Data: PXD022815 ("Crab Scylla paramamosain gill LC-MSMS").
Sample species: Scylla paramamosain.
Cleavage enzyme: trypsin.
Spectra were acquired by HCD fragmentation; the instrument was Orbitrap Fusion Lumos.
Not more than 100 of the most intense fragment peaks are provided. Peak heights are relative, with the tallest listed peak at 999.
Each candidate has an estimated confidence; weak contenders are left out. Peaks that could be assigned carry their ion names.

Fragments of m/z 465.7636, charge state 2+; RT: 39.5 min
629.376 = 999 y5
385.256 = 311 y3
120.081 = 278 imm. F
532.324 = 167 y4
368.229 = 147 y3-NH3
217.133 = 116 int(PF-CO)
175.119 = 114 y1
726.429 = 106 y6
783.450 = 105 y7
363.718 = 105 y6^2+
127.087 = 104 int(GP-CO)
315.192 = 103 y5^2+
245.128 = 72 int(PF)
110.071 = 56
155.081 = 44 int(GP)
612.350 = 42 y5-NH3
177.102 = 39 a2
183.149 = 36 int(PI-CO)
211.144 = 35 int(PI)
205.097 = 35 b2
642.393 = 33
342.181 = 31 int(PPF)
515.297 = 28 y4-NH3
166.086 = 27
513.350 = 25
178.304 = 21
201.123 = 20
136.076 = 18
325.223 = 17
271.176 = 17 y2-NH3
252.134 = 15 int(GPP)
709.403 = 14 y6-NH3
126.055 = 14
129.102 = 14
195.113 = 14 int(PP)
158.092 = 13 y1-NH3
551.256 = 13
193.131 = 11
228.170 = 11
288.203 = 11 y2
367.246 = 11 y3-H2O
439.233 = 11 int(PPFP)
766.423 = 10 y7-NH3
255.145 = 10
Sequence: FGPPFPIR - 99%
Molecular formula: C47H67N11O9
Calculated monoisotopic mass: 929.5123 Da
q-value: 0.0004
Precursor neutral mass: 929.513 Da
Stretches of unproven order: none